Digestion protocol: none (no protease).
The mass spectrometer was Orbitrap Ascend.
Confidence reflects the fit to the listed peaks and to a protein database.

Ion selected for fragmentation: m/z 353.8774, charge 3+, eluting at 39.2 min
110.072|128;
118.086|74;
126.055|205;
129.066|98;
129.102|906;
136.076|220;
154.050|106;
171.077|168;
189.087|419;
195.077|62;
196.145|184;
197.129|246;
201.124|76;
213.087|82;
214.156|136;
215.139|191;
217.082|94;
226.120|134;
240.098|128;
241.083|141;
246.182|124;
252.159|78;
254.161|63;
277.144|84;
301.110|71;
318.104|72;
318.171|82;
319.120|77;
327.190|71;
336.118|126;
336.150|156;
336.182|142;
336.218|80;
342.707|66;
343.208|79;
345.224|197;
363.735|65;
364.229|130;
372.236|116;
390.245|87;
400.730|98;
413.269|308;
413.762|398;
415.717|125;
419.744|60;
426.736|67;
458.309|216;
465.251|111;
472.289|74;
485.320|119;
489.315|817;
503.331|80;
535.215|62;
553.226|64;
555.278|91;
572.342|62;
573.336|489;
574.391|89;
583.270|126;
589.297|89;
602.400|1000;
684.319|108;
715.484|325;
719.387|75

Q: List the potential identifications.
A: SEQLLSRKV
How sure: confident

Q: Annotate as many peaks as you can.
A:
y(1): 118.086
y(2): 246.182
y(4): 489.315
y(5): 602.400
y(6): 715.484
b(2): 217.082
y(4)-NH3: 472.289
y(7)-H2O 2+: 413.269
y(7)-NH3 2+: 413.762
a(2): 189.087
SRK internal: 372.236
LSRK internal: 485.320

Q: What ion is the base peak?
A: The ion observed at m/z 602.400 is y(5). It represents the last 5 residues (LSRKV), charge 1+.

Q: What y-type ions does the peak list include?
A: y1, y2, y4, y5 and y6.

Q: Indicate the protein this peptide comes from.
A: Charged multivesicular body protein 7 (CHMP7, Q8WUX9), residues 247 to 255.